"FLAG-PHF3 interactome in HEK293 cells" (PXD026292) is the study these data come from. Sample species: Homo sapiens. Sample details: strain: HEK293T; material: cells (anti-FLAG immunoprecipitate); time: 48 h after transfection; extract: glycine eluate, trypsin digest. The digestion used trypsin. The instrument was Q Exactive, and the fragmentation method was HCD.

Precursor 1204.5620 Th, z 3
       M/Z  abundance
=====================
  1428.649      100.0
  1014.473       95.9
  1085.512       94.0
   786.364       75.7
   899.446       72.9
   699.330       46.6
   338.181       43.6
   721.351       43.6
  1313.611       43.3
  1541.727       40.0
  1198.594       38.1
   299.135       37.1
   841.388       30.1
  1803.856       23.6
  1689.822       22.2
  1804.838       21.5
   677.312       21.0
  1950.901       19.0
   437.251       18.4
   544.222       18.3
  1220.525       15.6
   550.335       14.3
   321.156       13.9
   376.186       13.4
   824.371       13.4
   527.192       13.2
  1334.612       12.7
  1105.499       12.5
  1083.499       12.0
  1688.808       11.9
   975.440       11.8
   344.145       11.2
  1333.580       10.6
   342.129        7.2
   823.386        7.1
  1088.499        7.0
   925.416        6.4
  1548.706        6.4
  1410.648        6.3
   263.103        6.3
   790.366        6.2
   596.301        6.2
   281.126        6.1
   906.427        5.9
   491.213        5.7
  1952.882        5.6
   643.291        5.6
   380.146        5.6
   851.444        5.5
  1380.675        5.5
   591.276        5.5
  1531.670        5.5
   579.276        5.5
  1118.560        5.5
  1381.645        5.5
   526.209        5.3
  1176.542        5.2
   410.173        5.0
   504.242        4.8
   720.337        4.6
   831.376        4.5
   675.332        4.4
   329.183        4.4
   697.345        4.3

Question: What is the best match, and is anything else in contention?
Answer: {"MNPNSPSITYDISQLFDFIDDLADLSC[Methylthio]LVYR": "very high"}

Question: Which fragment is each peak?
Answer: 263.103 is internal FD; 281.126 is internal PNS-H2O; 299.135 is internal PNS; 321.156 is y2-NH3; 329.183 is internal ISQ; 338.181 is y2; 344.145 is internal IDD; 376.186 is internal LFD; 380.146 is internal TYD; 410.173 is internal FDF; 437.251 is y3; 491.213 is internal DFID; 504.242 is internal QLFD; 526.209 is b5-H2O; 527.192 is b5-NH3; 544.222 is b5; 550.335 is y4; 596.301 is internal PNSPSI; 677.312 is internal PSITYD; 699.330 is y5; 786.364 is y6; 823.386 is b8-H2O; 824.371 is b8-NH3; 841.388 is b8; 899.446 is y7; 925.416 is b9-NH3; 1014.473 is y8; 1085.512 is y9; 1105.499 is b10; 1198.594 is y10; 1220.525 is b11; 1313.611 is y11; 1410.648 is y12-H2O; 1428.649 is y12; 1531.670 is b14-NH3; 1541.727 is y13; 1548.706 is b14; 1688.808 is y14; 1689.822 is y14 iso1; 1950.901 is y16

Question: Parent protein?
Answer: Enhancer of rudimentary homolog (ERH, P84090), residues 43 to 73.

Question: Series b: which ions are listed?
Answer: b5, b8, b10, b11 and b14.

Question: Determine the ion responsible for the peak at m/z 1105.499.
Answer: Peak at m/z 1105.499, assigned b10: the first 10 residues (MNPNSPSITY), charge 1+.